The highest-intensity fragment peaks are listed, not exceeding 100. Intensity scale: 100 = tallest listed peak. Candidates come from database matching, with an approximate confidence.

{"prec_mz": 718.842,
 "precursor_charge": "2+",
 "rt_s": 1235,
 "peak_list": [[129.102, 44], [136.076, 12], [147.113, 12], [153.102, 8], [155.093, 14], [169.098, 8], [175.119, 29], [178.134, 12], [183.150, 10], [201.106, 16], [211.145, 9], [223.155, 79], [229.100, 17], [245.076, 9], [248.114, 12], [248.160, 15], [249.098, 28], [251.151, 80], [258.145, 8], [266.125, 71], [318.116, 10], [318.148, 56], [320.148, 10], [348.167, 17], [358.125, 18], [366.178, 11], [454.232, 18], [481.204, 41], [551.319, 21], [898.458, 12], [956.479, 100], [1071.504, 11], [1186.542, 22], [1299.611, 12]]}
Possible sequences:
1. HLDDPANQEIER [90%]
PTMs: none
Elemental formula: C59H93N19O23
Theoretical neutral mass: 1435.6692 Da
Matched intensity: 48%
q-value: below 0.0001
Source protein: Aconitate hydratase, mitochondrial (Aco2, Q99KI0)
Location: 73-84
Measured neutral mass: 1435.669 Da
Cleavage: one end was not made by the enzyme
Residues the ladder does not order: P5-E11
Fragment annotation: 956.479 y8; 251.151 b2; 223.155 a2; 481.204 b4; 175.119 y1; 1186.542 y10; 348.167 b3-H2O; 1299.611 y11; 366.178 b3; 1071.504 y9; 169.098 internal-PA

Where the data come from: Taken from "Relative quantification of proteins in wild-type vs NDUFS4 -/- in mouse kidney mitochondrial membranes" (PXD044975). The sample originates from Mus musculus. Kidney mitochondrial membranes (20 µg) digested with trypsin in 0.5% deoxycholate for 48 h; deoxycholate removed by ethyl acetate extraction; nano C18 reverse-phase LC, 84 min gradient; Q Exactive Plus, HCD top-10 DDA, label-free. The protease here was trypsin. The method of fragmentation was HCD.